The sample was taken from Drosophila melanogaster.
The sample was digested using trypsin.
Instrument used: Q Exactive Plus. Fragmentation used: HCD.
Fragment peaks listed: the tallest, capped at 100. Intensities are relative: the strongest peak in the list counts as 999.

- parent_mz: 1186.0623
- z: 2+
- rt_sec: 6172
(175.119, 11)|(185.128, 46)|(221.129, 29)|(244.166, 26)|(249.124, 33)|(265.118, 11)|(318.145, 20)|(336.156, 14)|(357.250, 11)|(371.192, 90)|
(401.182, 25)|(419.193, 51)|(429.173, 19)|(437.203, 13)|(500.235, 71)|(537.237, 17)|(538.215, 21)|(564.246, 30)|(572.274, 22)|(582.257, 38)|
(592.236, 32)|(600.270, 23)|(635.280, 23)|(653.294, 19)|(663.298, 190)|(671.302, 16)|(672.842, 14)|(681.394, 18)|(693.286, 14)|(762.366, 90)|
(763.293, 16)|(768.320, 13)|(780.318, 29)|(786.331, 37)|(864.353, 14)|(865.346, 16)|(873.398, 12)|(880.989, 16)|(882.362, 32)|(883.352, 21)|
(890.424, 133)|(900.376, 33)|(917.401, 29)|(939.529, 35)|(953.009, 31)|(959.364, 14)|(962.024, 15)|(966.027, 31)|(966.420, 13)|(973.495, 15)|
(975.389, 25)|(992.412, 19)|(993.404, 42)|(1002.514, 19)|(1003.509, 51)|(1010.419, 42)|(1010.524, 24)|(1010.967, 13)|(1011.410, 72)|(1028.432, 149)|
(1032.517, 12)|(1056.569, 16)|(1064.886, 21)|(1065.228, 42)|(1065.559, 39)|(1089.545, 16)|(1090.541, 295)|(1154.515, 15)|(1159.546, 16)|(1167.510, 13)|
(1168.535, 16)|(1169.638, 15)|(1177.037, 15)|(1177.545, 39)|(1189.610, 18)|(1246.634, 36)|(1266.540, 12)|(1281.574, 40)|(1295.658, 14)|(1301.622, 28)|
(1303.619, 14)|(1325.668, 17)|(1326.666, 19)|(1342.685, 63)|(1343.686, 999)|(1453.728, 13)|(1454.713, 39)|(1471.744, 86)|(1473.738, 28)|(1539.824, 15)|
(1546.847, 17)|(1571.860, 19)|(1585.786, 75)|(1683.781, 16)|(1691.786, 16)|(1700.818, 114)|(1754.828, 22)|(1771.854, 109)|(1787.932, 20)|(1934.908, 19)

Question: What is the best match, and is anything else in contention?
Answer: TFSTYADNQPGVSIQVYEGER[Label:13C(6)15N(4)]
P(correct): 0.99

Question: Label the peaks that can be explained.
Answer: y1 (185.128) | a2 (221.129) | b2 (249.124) | int(TY) (265.118) | b3-H2O (318.145) | b3 (336.156) | y3 (371.192) | b4-H2O (419.193) | int(ADNQ) (429.173) | b4 (437.203) | y4 (500.235) | a5 (572.274) | b5-H2O (582.257) | b5 (600.270) | b6-H2O (653.294) | y5 (663.298) | b6 (671.302) | y6 (762.366) | b7-H2O (768.320) | b7 (786.331) | y7-NH3 (873.398) | b8-H2O (882.362) | b8-NH3 (883.352) | y7 (890.424) | b8 (900.376) | y8 (1003.509) | b9-H2O (1010.419) | b9-NH3 (1011.410) | b9 (1028.432) | y9 (1090.541) | precursor-NH3^2 (1177.545) | y10 (1189.610) | y11 (1246.634) | b12 (1281.574) | y12-H2O (1325.668) | y12-NH3 (1326.666) | y12 (1343.686) | y13-H2O (1453.728) | y13-NH3 (1454.713) | y13 (1471.744) | y14 (1585.786) | y15-NH3 (1683.781) | b16-NH3 (1691.786) | y15 (1700.818) | y16-NH3 (1754.828) | y16 (1771.854) | y17 (1934.908)

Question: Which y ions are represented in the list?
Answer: y1, y3, y4, y5, y6, y7, y8, y9, y10, y11, y12, y13, y14, y15, y16 and y17.

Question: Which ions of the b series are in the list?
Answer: b2, b3, b4, b5, b6, b7, b8, b9 and b12.

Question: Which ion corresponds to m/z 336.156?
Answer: m/z 336.156 is labelled b3, which refers to the first 3 residues (TFS), charge 1+.